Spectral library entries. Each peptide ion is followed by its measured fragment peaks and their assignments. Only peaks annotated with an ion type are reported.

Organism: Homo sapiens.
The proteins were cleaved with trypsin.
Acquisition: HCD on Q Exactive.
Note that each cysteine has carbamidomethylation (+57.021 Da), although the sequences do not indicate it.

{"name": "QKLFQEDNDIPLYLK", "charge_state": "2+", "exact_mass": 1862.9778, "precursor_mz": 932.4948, "peak_list": [
  {"mz": 101.071, "ab": 5, "label": "a1"},
  {"mz": 120.081, "ab": 6, "label": "imm. F"},
  {"mz": 129.102, "ab": 40, "label": "y1-H2O"},
  {"mz": 130.086, "ab": 11, "label": "y1-NH3"},
  {"mz": 136.075, "ab": 15, "label": "imm. Y"},
  {"mz": 147.113, "ab": 20, "label": "y1"},
  {"mz": 183.149, "ab": 8, "label": "internal IP-CO"},
  {"mz": 211.144, "ab": 14, "label": "internal IP"},
  {"mz": 239.150, "ab": 29, "label": "b2-H2O"},
  {"mz": 240.134, "ab": 28, "label": "b2-NH3"},
  {"mz": 257.161, "ab": 8, "label": "b2"},
  {"mz": 260.197, "ab": 23, "label": "y2"},
  {"mz": 276.134, "ab": 5, "label": "internal FQ"},
  {"mz": 352.233, "ab": 6, "label": "b3-H2O"},
  {"mz": 353.217, "ab": 11, "label": "b3-NH3"},
  {"mz": 370.244, "ab": 27, "label": "b3"},
  {"mz": 374.207, "ab": 20, "label": "internal PLY"},
  {"mz": 423.259, "ab": 24, "label": "y3"},
  {"mz": 487.289, "ab": 8, "label": "internal IPLY"},
  {"mz": 499.301, "ab": 4, "label": "b4-H2O"},
  {"mz": 500.285, "ab": 7, "label": "b4-NH3"},
  {"mz": 517.312, "ab": 5, "label": "b4"},
  {"mz": 536.343, "ab": 5, "label": "y4"},
  {"mz": 628.345, "ab": 4, "label": "b5-NH3"},
  {"mz": 633.395, "ab": 100, "label": "y5"},
  {"mz": 664.828, "ab": 4, "label": "b11++"},
  {"mz": 746.479, "ab": 19, "label": "y6"},
  {"mz": 868.468, "ab": 6, "label": "y14++"},
  {"mz": 871.428, "ab": 4, "label": "b7-H2O"},
  {"mz": 923.492, "ab": 25, "label": "prec-H2O++"},
  {"mz": 923.986, "ab": 48, "label": "prec-NH3++"},
  {"mz": 975.549, "ab": 9, "label": "y8"},
  {"mz": 1090.577, "ab": 16, "label": "y9"},
  {"mz": 1100.496, "ab": 10, "label": "b9-H2O"},
  {"mz": 1101.486, "ab": 14, "label": "b9-NH3"},
  {"mz": 1118.504, "ab": 8, "label": "b9"},
  {"mz": 1213.582, "ab": 14, "label": "b10-H2O"},
  {"mz": 1214.572, "ab": 20, "label": "b10-NH3"},
  {"mz": 1219.620, "ab": 19, "label": "y10"},
  {"mz": 1231.595, "ab": 13, "label": "b10"},
  {"mz": 1330.652, "ab": 11, "label": "y11-NH3"},
  {"mz": 1347.679, "ab": 16, "label": "y11"},
  {"mz": 1423.721, "ab": 5, "label": "b12-H2O"},
  {"mz": 1424.714, "ab": 7, "label": "b12-NH3"},
  {"mz": 1441.732, "ab": 4, "label": "b12"},
  {"mz": 1494.745, "ab": 25, "label": "y12"},
  {"mz": 1587.771, "ab": 5, "label": "b13-NH3"},
  {"mz": 1607.828, "ab": 15, "label": "y13"}
]}
Chance of being right: 0.99

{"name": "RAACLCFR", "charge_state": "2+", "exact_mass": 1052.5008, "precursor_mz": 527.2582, "peak_list": [
  {"mz": 112.087, "ab": 9, "label": "imm. R-NH3"},
  {"mz": 120.081, "ab": 16, "label": "imm. F"},
  {"mz": 133.043, "ab": 8, "label": "imm. C(cam)"},
  {"mz": 157.108, "ab": 8, "label": "y1-H2O"},
  {"mz": 158.092, "ab": 10, "label": "y1-NH3"},
  {"mz": 175.119, "ab": 33, "label": "y1"},
  {"mz": 211.118, "ab": 3, "label": "b2-NH3"},
  {"mz": 305.161, "ab": 11, "label": "y2-NH3"},
  {"mz": 308.107, "ab": 2, "label": "internal CF"},
  {"mz": 322.186, "ab": 4, "label": "y2"},
  {"mz": 442.187, "ab": 3, "label": "b4-NH3"},
  {"mz": 459.212, "ab": 10, "label": "b4"},
  {"mz": 465.190, "ab": 7, "label": "y3-NH3"},
  {"mz": 482.218, "ab": 3, "label": "y3"},
  {"mz": 518.249, "ab": 6, "label": "prec-H2O++"},
  {"mz": 518.744, "ab": 100, "label": "prec-NH3++"},
  {"mz": 544.303, "ab": 10, "label": "a5"},
  {"mz": 555.270, "ab": 3, "label": "b5-NH3"},
  {"mz": 572.296, "ab": 18, "label": "b5"},
  {"mz": 595.301, "ab": 4, "label": "y4"},
  {"mz": 704.332, "ab": 5, "label": "a6"},
  {"mz": 715.300, "ab": 4, "label": "b6-NH3"},
  {"mz": 732.327, "ab": 20, "label": "b6"},
  {"mz": 755.332, "ab": 6, "label": "y5"},
  {"mz": 826.369, "ab": 22, "label": "y6"},
  {"mz": 851.400, "ab": 18, "label": "a7"},
  {"mz": 879.393, "ab": 10, "label": "b7"},
  {"mz": 897.405, "ab": 39, "label": "y7"}
]}
Chance of being right: 0.99

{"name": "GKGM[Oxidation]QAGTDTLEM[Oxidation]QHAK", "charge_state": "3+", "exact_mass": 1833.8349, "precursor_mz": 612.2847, "peak_list": [
  {"mz": 101.071, "ab": 7, "label": "imm. Q"},
  {"mz": 102.055, "ab": 5, "label": "imm. E"},
  {"mz": 110.071, "ab": 21, "label": "imm. H"},
  {"mz": 129.102, "ab": 100, "label": "y1-H2O"},
  {"mz": 130.086, "ab": 16, "label": "y1-NH3"},
  {"mz": 147.112, "ab": 26, "label": "y1"},
  {"mz": 169.097, "ab": 5, "label": "b2-NH3"},
  {"mz": 186.123, "ab": 28, "label": "b2"},
  {"mz": 187.144, "ab": 15, "label": "internal TL-CO"},
  {"mz": 205.064, "ab": 5, "label": "internal GM[Oxidation]"},
  {"mz": 209.103, "ab": 5, "label": "internal HA"},
  {"mz": 215.139, "ab": 8, "label": "internal TL"},
  {"mz": 217.081, "ab": 10, "label": "internal TD"},
  {"mz": 218.150, "ab": 21, "label": "y2"},
  {"mz": 333.123, "ab": 8, "label": "internal GM[Oxidation]Q"},
  {"mz": 355.208, "ab": 25, "label": "y3"},
  {"mz": 371.171, "ab": 10, "label": "y6-H2O++"},
  {"mz": 380.176, "ab": 4, "label": "y6++"},
  {"mz": 404.160, "ab": 10, "label": "internal GM[Oxidation]QA"},
  {"mz": 436.718, "ab": 5, "label": "y7++"},
  {"mz": 459.210, "ab": 4, "label": "internal DTLE"},
  {"mz": 465.256, "ab": 5, "label": "y4-H2O"},
  {"mz": 466.241, "ab": 5, "label": "y4-NH3"},
  {"mz": 473.206, "ab": 9, "label": "b10-H2O++"},
  {"mz": 482.214, "ab": 11, "label": "b10++"},
  {"mz": 483.267, "ab": 11, "label": "y4"},
  {"mz": 487.243, "ab": 5, "label": "y8++"},
  {"mz": 518.237, "ab": 4, "label": "b5"},
  {"mz": 525.276, "ab": 4, "label": "b6-CH4SO"},
  {"mz": 544.753, "ab": 4, "label": "y9++"},
  {"mz": 566.303, "ab": 24, "label": "y5-CH4SO"},
  {"mz": 586.274, "ab": 5, "label": "y10-H2O++"},
  {"mz": 589.274, "ab": 11, "label": "b6"},
  {"mz": 590.954, "ab": 14, "label": "prec-CH4SO+++"},
  {"mz": 593.277, "ab": 5, "label": "y16+++"},
  {"mz": 606.615, "ab": 4, "label": "prec-NH3+++"},
  {"mz": 630.302, "ab": 32, "label": "y5"},
  {"mz": 646.294, "ab": 13, "label": "b7"},
  {"mz": 659.309, "ab": 9, "label": "y12++"},
  {"mz": 695.345, "ab": 48, "label": "y6-CH4SO"},
  {"mz": 741.332, "ab": 18, "label": "y6-H2O"},
  {"mz": 747.345, "ab": 11, "label": "b8"},
  {"mz": 759.344, "ab": 85, "label": "y6"},
  {"mz": 793.364, "ab": 4, "label": "y15-CH4SO++"},
  {"mz": 798.372, "ab": 11, "label": "b9-CH4SO"},
  {"mz": 808.427, "ab": 19, "label": "y7-CH4SO"},
  {"mz": 825.363, "ab": 4, "label": "y15++"},
  {"mz": 844.361, "ab": 4, "label": "b9-H2O"},
  {"mz": 862.371, "ab": 26, "label": "b9"},
  {"mz": 872.429, "ab": 28, "label": "y7"},
  {"mz": 899.421, "ab": 11, "label": "b10-CH4SO"},
  {"mz": 909.478, "ab": 5, "label": "y8-CH4SO"},
  {"mz": 945.406, "ab": 18, "label": "b10-H2O"},
  {"mz": 963.417, "ab": 29, "label": "b10"},
  {"mz": 973.474, "ab": 15, "label": "y8"},
  {"mz": 1024.502, "ab": 8, "label": "y9-CH4SO"},
  {"mz": 1076.504, "ab": 9, "label": "b11"},
  {"mz": 1088.498, "ab": 10, "label": "y9"},
  {"mz": 1246.568, "ab": 5, "label": "y11"}
]}
Chance of being right: 0.99

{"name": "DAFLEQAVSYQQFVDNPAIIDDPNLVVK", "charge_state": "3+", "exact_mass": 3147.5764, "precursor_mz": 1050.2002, "peak_list": [
  {"mz": 101.071, "ab": 13, "label": "imm. Q"},
  {"mz": 120.081, "ab": 69, "label": "imm. F"},
  {"mz": 129.102, "ab": 7, "label": "y1-H2O"},
  {"mz": 130.086, "ab": 7, "label": "y1-NH3"},
  {"mz": 136.075, "ab": 5, "label": "imm. Y"},
  {"mz": 141.102, "ab": 7, "label": "internal PA-CO"},
  {"mz": 147.112, "ab": 26, "label": "y1"},
  {"mz": 169.097, "ab": 22, "label": "internal PA"},
  {"mz": 187.071, "ab": 14, "label": "b2"},
  {"mz": 199.180, "ab": 4, "label": "internal II-CO"},
  {"mz": 212.102, "ab": 18, "label": "internal NP"},
  {"mz": 227.175, "ab": 5, "label": "internal II"},
  {"mz": 243.133, "ab": 4, "label": "internal LE"},
  {"mz": 246.181, "ab": 20, "label": "y2"},
  {"mz": 257.124, "ab": 15, "label": "internal QQ"},
  {"mz": 282.181, "ab": 8, "label": "internal PAI"},
  {"mz": 325.186, "ab": 15, "label": "internal PNL"},
  {"mz": 329.145, "ab": 5, "label": "internal EQA"},
  {"mz": 334.139, "ab": 59, "label": "b3"},
  {"mz": 345.249, "ab": 6, "label": "y3"},
  {"mz": 371.193, "ab": 7, "label": "internal LEQ"},
  {"mz": 379.160, "ab": 4, "label": "internal SYQ"},
  {"mz": 390.199, "ab": 5, "label": "internal FLE"},
  {"mz": 404.192, "ab": 5, "label": "internal QQF"},
  {"mz": 424.255, "ab": 16, "label": "internal PNLV"},
  {"mz": 447.223, "ab": 20, "label": "b4"},
  {"mz": 490.232, "ab": 4, "label": "internal QFVD"},
  {"mz": 507.220, "ab": 13, "label": "internal SYQQ"},
  {"mz": 576.267, "ab": 14, "label": "b5"},
  {"mz": 625.314, "ab": 6, "label": "internal PAIIDD"},
  {"mz": 647.374, "ab": 17, "label": "y12++"},
  {"mz": 669.428, "ab": 100, "label": "y6"},
  {"mz": 704.324, "ab": 7, "label": "b6"},
  {"mz": 757.350, "ab": 5, "label": "b7-H2O"},
  {"mz": 758.341, "ab": 5, "label": "b7-NH3"},
  {"mz": 775.360, "ab": 42, "label": "b7"},
  {"mz": 784.454, "ab": 21, "label": "y7"},
  {"mz": 874.429, "ab": 27, "label": "b8"},
  {"mz": 899.483, "ab": 43, "label": "y8"},
  {"mz": 961.456, "ab": 4, "label": "b9"},
  {"mz": 1012.565, "ab": 79, "label": "y9"},
  {"mz": 1107.505, "ab": 5, "label": "b10-NH3"},
  {"mz": 1125.651, "ab": 38, "label": "y10"},
  {"mz": 1196.685, "ab": 19, "label": "y11"},
  {"mz": 1293.741, "ab": 57, "label": "y12"},
  {"mz": 1294.742, "ab": 68, "label": "y12 M+1"},
  {"mz": 1522.803, "ab": 20, "label": "y14"},
  {"mz": 1523.805, "ab": 21, "label": "y14 M+1"}
]}
Chance of being right: 0.99

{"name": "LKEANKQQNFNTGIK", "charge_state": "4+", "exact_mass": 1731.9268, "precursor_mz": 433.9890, "peak_list": [
  {"mz": 101.071, "ab": 9, "label": "imm. Q"},
  {"mz": 101.107, "ab": 2, "label": "imm. K"},
  {"mz": 102.055, "ab": 21, "label": "imm. E"},
  {"mz": 120.081, "ab": 58, "label": "imm. F"},
  {"mz": 129.102, "ab": 100, "label": "y1-H2O"},
  {"mz": 130.086, "ab": 29, "label": "y1-NH3"},
  {"mz": 147.113, "ab": 46, "label": "y1"},
  {"mz": 201.123, "ab": 3, "label": "y4-NH3++"},
  {"mz": 213.123, "ab": 4, "label": "b4-NH3++"},
  {"mz": 242.186, "ab": 9, "label": "b2"},
  {"mz": 260.196, "ab": 15, "label": "y2"},
  {"mz": 273.119, "ab": 3, "label": "internal NTG"},
  {"mz": 317.218, "ab": 16, "label": "y3"},
  {"mz": 343.234, "ab": 10, "label": "a3"},
  {"mz": 371.228, "ab": 11, "label": "b3"},
  {"mz": 418.265, "ab": 16, "label": "y4"},
  {"mz": 470.764, "ab": 3, "label": "b8++"},
  {"mz": 514.299, "ab": 4, "label": "y5-H2O"},
  {"mz": 515.281, "ab": 11, "label": "y5-NH3"},
  {"mz": 519.271, "ab": 3, "label": "b9-NH3++"},
  {"mz": 519.774, "ab": 3, "label": "b9-NH3++ M+1"},
  {"mz": 527.786, "ab": 7, "label": "b9++"},
  {"mz": 532.308, "ab": 12, "label": "y5"},
  {"mz": 662.351, "ab": 4, "label": "y6-NH3"}
]}
Chance of being right: 0.99